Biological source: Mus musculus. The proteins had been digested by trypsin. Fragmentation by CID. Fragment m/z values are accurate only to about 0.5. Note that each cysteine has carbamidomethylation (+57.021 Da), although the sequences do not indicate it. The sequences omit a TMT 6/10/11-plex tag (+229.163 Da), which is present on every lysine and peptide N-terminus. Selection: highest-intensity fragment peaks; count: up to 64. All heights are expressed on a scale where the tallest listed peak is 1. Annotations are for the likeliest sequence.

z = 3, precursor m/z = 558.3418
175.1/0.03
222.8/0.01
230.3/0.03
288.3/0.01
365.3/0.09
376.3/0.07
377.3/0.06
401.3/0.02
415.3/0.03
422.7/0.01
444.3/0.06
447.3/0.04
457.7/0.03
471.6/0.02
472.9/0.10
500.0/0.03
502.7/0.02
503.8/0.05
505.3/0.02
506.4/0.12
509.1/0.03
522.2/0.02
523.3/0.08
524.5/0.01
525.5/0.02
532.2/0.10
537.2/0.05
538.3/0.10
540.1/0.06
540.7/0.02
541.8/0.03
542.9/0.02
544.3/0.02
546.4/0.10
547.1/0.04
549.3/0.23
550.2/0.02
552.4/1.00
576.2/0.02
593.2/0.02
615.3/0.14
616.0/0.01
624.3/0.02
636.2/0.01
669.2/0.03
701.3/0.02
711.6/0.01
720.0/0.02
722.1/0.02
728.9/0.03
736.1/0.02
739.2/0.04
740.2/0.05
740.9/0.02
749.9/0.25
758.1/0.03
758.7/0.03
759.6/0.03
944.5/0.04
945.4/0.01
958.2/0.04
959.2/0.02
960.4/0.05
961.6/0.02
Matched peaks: 175.1 y1+, 365.3 y6++, 444.3 y3+, 472.9 b4++, 549.3 b6-H2O++ or b6-NH3++, 552.4 prec-H2O+++, 615.3 b7++, 749.9 b9++, 944.5 b4+, 945.4 b4+ M+1
Call: KLEDLGDLRR
Confidence: 95%
Modified residues: only the fixed ones
Calculated monoisotopic mass: 1672.0037 Da
Mass error: -0.1 ppm
Explained intensity: 52%
Source protein: Protein Hook homolog 3 (Hook3, Q8BUK6)
Residues whose order the peaks leave open: K1-D4, L5-D7, L8-R9